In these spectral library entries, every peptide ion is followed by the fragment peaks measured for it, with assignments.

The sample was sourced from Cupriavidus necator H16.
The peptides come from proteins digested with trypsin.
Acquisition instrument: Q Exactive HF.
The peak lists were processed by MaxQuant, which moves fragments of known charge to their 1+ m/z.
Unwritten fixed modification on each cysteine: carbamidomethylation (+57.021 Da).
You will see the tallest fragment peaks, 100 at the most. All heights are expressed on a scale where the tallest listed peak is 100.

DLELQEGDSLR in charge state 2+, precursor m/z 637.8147
101.072 23 imm. Q
102.056 12 imm. E
110.072 19
119.049 7
119.082 4
120.081 14
129.066 6
129.102 20
130.066 3
130.086 8
131.118 5
133.044 6
136.076 59
141.102 6
143.118 3
146.060 4
147.113 9
159.092 10
166.062 3
169.098 3
171.149 5
173.129 6
175.119 14 y1
183.113 6
183.149 7
186.266 3
188.071 10
192.102 19
195.740 2
197.128 8
201.124 100 a2
201.145 6
205.098 4
211.622 12
215.140 7 int(LE-28)
221.363 3
225.124 4 int(LE-18)
229.118 50 b2
230.081 4
230.119 4
235.119 6
237.124 8
242.151 4 int(LQ)
243.133 4 int(LE)
247.108 3
258.144 9
275.175 4
294.814 2
358.161 18 b3
375.236 10 y3
407.304 3
460.251 5
471.246 3 b4
472.805 3
509.709 3
547.284 18 y5
676.326 21 y6
777.424 3
786.383 4
787.360 9 y7-17
804.388 20 y7
829.409 3
917.467 16 y8
1046.512 6 y9
P(correct): 99%

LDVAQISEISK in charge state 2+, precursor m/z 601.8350
101.071 22 imm. Q
102.056 4 imm. E
127.087 5
129.067 4
129.102 19 y1-18
130.087 12 y1-17
133.455 3
136.076 6
143.118 25 int(VA-28)
147.113 22 y1
155.082 8
156.102 5
157.135 12
171.113 19 int(VA)
183.077 5
183.113 35
187.108 16 int(DV-28)
197.130 9
199.073 4 int(SE-18)
200.103 32 int(AQ)
201.104 7
201.123 59 a2
214.156 8 int(QI-28)
215.104 14 int(DV)
215.140 4
216.135 8 y2-18
217.083 12 int(SE)
229.118 100 b2
234.145 45 y2
234.167 4
242.152 9 int(QI)
282.181 7
286.140 7 int(DVA)
299.173 15 int(VAQ)
300.159 4
300.195 6 a3
310.177 4 b3-18
312.157 9 int(ISE-18)
313.189 9 int(AQI)
328.186 35 b3
330.168 10 int(ISE)
347.231 19 y3
399.225 8 b4
414.201 7 int(DVAQ)
423.194 4
458.227 6 int(QISE)
476.274 9 y4
511.257 6
529.260 5
563.305 40 y5
676.388 38 y6
787.425 17 y7-17
804.449 28 y7
804.599 4
875.484 45 y8
901.332 4
974.553 11 y9
975.578 5
1089.578 15 y10
1172.373 4
P(correct): 99%